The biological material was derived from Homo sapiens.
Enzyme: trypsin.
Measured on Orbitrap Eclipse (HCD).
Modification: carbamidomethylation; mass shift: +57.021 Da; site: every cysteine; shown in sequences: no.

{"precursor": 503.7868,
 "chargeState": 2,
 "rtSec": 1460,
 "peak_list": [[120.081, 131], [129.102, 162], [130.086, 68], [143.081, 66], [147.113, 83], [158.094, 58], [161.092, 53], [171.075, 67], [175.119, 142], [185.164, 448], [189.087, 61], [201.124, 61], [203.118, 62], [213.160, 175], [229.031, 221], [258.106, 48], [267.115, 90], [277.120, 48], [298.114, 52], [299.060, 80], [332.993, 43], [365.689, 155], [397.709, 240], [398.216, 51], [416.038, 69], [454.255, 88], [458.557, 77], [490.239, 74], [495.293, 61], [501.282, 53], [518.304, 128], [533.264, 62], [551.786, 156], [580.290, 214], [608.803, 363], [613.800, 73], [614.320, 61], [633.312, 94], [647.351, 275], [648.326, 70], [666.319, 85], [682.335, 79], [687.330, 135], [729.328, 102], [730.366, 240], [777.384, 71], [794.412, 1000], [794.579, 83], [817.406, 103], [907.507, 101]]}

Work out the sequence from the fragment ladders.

The precursor sits at m/z 503.7868 with charge 2+, so the neutral mass is 1005.559 Da.

y series, read from the C-terminus, starting from water plus a proton (19.018):
y1 147.113: +128.095 = K
y? 518.304: +371.191 = a gap (residues unknown)
y? 647.351: +129.047 = E
y? 794.412: +147.061 = F
y? 907.507: +113.095 = L/I
From the final y ion to the full peptide (MH+): 99.06 = V

From these steps alone: VLFE(371.191 Da)K. Leu and Ile weigh the same, so both are written L.

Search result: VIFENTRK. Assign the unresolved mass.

Gap 371.191 -> NTR (371.192)
Total: 1005.561 Da calculated, 1005.559 Da from the precursor.

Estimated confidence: 99%
Peak identities: immonium F = 120.081, y1-18 = 129.102, y1-17 = 130.086, y1 = 147.113, a2 = 185.164, b2 = 213.160, int(FE) = 277.120, y6^2 = 397.709, y7^2 = 454.255, y4-17 = 501.282, y4 = 518.304, y5 = 647.351, b6-17 = 687.330, y6-17 = 777.384, y6 = 794.412, y7 = 907.507